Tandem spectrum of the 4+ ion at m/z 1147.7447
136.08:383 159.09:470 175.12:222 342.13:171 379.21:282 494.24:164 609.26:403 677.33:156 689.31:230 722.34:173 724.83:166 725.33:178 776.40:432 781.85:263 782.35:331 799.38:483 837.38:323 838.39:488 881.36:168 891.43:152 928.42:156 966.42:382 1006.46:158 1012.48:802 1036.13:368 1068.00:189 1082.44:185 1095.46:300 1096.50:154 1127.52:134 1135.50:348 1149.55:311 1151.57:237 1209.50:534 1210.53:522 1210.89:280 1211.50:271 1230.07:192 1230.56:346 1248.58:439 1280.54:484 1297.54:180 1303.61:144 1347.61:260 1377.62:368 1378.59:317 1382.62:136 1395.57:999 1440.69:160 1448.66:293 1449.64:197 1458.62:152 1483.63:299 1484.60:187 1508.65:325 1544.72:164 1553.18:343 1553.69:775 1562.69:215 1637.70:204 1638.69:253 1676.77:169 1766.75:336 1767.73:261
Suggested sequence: VDYPDYQSSQNWPEDASFC(+57.02)FQPQQVLDTDQAEPFNEHR, probability 0.90
Elemental formula: C201H279N53O70S
Precursor mass error: -2.7 ppm
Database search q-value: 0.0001
Protein match: Microtubule-associated protein 4 (Map4, P27546)
Location: 108-145
Taxon: Mus musculus
Neutral mass: 4586.950 Da
Stretches of unproven order: V1-Q7, S8-N11, P13-D15, A16-S17, C19-Q21, P22-L26, D27-D29, Q30-A31, P33-H37
Identified fragments:
| m/z | ion |
|---|---|
| 175.12 | y(1) |
| 799.38 | y(6) |
| 928.42 | y(7) |
| 1127.52 | y(9) |
| 1458.62 | y(12) |
| 1012.48 | y(17) 2+ |
| 1230.07 | y(20) 2+ |
| 1303.61 | y(21) 2+ |
| 1382.62 | y(23) 2+ |
| 1553.18 | y(26) 2+ |
| 881.36 | b(7) |
| 1297.54 | b(11) |
| 1483.63 | b(12) |
| 782.35 | y(6)-NH3 |
| 1553.69 | y(13)-H2O |
| 1068.00 | y(18)-NH3 2+ |
| 1637.70 | y(27)-NH3 2+ |
| 342.13 | int PED |
| 136.08 | imm. Y |
| 159.09 | imm. W |
Looks chimeric with: KADYQAVDDEIEANIEEIDANEEDIDDGFR, 3+, precursor 1147.84. Ions: y(3) 379.21, y(4) 494.24, y(5) 609.26, b(6) 677.33, y(6) 722.34, b(7) 776.40, y(7) 837.38, y(8) 966.42, y(9) 1095.46, b(10) 1135.50, y(10) 1209.50, b(11) 1248.58, y(11) 1280.54, b(12) 1377.62, y(12) 1395.57, b(13) 1448.66, y(13) 1508.65, b(14) 1562.69

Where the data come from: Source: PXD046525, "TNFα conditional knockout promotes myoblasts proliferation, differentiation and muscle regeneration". The origin of the sample is Mus musculus. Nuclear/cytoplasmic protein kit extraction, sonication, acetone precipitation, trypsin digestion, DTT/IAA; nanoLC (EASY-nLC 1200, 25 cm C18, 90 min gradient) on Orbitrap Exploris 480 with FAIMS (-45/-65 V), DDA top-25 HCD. Sample details: material: primary myoblasts; genotype: floxed control (Tnf flox); time: 2 days differentiation; extract: nuclear protein fraction. Protein digestion was performed with trypsin. Spectra were recorded on Orbitrap Exploris 480 using HCD fragmentation.